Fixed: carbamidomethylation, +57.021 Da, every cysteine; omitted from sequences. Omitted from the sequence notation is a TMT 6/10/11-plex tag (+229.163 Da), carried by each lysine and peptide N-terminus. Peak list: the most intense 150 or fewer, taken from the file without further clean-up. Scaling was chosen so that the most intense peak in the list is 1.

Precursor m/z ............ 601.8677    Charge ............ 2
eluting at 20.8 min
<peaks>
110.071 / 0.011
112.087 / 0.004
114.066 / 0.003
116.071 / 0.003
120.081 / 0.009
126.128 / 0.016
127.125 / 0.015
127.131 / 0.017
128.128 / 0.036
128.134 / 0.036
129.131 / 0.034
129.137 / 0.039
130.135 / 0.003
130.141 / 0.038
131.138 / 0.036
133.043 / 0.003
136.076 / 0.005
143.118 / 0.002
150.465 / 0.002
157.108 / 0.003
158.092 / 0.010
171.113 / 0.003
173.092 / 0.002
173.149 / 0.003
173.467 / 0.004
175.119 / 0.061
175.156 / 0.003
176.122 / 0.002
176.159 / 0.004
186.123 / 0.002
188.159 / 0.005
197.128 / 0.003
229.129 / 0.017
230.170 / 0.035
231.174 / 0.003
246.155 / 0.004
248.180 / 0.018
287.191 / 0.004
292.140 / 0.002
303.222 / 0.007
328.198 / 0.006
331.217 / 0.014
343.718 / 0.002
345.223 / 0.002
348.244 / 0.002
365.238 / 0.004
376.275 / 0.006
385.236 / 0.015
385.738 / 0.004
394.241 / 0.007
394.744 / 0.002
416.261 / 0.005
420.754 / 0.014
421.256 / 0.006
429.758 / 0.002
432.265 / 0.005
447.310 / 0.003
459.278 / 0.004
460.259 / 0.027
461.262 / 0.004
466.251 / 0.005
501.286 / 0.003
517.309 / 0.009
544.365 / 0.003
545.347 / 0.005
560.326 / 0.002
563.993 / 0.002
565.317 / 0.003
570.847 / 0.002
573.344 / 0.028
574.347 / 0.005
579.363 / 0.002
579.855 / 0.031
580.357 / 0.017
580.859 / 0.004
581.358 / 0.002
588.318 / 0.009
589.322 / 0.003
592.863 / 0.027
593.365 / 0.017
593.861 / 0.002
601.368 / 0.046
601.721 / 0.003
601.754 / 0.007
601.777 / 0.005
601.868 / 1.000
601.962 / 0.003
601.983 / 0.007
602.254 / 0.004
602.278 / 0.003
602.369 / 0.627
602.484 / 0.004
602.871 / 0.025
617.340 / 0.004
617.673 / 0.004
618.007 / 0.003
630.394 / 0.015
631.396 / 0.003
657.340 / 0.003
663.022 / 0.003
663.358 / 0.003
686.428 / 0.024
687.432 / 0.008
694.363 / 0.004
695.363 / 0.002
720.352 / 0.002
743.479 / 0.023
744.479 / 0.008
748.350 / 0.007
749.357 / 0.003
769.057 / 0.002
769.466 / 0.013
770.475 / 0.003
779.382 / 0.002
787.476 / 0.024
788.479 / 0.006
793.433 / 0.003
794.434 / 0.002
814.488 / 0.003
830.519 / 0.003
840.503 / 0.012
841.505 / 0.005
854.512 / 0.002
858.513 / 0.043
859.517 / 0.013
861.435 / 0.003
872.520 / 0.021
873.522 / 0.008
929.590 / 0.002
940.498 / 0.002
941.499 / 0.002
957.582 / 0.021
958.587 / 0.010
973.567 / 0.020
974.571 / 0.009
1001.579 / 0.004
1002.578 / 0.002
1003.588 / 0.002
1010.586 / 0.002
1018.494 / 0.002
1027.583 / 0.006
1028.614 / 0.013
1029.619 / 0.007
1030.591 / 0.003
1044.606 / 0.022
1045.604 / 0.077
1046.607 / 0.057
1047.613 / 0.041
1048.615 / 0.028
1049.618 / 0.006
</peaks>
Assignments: y1 = 175.119, y2 = 246.155, y3 = 345.223, y4 = 416.261, y5 = 517.309, y6 = 630.394, y7 = 743.479, y8 = 872.520, b1 = 331.217, b2 = 460.259, b3 = 573.344, b4 = 686.428, b5 = 787.476, b6 = 858.513, b7 = 957.582, b8 = 1028.614, y1-H2O = 157.108, y1-NH3 = 158.092, y2-NH3 = 229.129, y3-NH3 = 328.198, y8-H2O = 854.512, b5-H2O = 769.466, b6-H2O = 840.503, a1 = 303.222, a2 = 432.265, a3 = 545.347, a6 = 830.519, a7 = 929.590, p-H2O^2 = 592.863, p^2 = 601.868, internal-AV-CO = 143.118, internal-AV = 171.113, internal-TA = 173.092, R-NH3 immonium = 112.087, cleaved tag = 230.170, reporter ion = 126.128, reporter ion = 127.125, reporter ion = 127.131, reporter ion = 128.128, reporter ion = 128.134, reporter ion = 129.131, reporter ion = 129.137, reporter ion = 130.135, reporter ion = 130.141, reporter ion = 131.138, y1 isotope = 176.122, cleaved tag isotope = 231.174, b2 isotope = 461.262, b3 isotope = 574.347, p-H2O^2 isotope = 593.365, y6 isotope = 631.396, b4 isotope = 687.432, y7 isotope = 744.479, b5-H2O isotope = 770.475, b5 isotope = 788.479, b6-H2O isotope = 841.505, b6 isotope = 859.517, y8 isotope = 873.522, b7 isotope = 958.587, b8 isotope = 1029.619
Best hit: TEILTAVAR [99%]
Elemental formula: C50[13C]4H96N13[15N]O16 | Error: -2.1 ppm | Cleavages seen: 8 of 8 | Source protein: Glutaminase-like protein (CTHT_0062180, G0SE26) | Residues: 727-735

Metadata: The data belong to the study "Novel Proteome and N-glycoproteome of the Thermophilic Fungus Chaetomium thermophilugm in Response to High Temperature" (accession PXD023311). The sample analysed here came from Thermochaetoides thermophila. Experimental condition: strain: CGMCC 3.17990; material: mycelium; medium: CCM medium; time: 3 days growth; temperature: 30, 50 and 55 °C mixed in one TMT set; fraction: 16. Protease for the digest: trypsin. These are HCD spectra acquired on Q Exactive Plus.